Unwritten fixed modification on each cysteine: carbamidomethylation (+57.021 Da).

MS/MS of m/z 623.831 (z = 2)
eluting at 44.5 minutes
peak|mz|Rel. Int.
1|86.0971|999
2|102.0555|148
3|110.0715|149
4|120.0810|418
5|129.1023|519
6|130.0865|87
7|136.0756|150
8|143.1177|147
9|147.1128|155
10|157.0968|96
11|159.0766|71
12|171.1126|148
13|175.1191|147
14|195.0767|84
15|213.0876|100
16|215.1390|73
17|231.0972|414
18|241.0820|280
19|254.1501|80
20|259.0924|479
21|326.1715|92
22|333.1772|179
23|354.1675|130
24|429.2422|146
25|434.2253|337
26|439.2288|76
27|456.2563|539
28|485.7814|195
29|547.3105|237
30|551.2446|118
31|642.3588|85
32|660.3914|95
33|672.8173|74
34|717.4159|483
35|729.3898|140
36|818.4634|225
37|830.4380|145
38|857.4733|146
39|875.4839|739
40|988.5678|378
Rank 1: EELGTGLLTGEK
Match probability: 99%
Not ruled out: nothing close
Calculated mass: 1245.6452 Da
Bonds covered: 9 of 11
Order not shown by the fragments: G10-E11
Peak identities: y1 = 147.1128; y3 = 333.1772; y4 = 434.2253; y5 = 547.3105; y6 = 660.3914; y7 = 717.4159; y8 = 818.4634; y9 = 875.4839; y10 = 988.5678; b2 = 259.0924; y1-18 = 129.1023; y1-17 = 130.0865; y9-18 = 857.4733; y9-18^2 = 429.2422; y10-18^2 = 485.7814; b2-18 = 241.0820; b3-18 = 354.1675; a1 = 102.0555; a2 = 231.0972; int LG-28 = 143.1177; int GT = 159.0766; int LG = 171.1126; int LT = 215.1390; imm L/I = 86.0971

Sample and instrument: Enzyme used for proteolysis: trypsin. Spectra from Q Exactive HF.